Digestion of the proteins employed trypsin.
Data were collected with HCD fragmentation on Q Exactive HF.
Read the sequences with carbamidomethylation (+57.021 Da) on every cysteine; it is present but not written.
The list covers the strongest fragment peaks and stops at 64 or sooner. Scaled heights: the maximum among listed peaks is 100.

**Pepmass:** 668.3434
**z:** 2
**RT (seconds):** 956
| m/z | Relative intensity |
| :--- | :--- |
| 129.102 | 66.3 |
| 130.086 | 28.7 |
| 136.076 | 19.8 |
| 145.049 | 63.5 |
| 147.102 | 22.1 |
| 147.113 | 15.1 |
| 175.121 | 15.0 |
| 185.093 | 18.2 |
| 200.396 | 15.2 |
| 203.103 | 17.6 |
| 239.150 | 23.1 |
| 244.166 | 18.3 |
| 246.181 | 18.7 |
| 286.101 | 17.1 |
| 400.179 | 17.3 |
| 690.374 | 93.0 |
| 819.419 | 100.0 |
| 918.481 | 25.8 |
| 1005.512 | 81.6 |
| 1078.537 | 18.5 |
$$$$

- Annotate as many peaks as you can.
  147.11 [y1], 246.18 [y2], 690.37 [y8], 819.42 [y9], 918.48 [y10], 1005.51 [y11], 203.10 [b2], 129.10 [y1-H2O], 130.09 [y1-NH3], 185.09 [b2-H2O], 400.18 [b4-H2O]

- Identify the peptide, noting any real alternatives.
  - TTQSVEGATGSAVK - 99%

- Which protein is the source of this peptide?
  Ubiquitin-associated protein 2-like (UBAP2L, Q14157), residues 631 to 644.

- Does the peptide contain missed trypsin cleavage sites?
  The peptide contains none.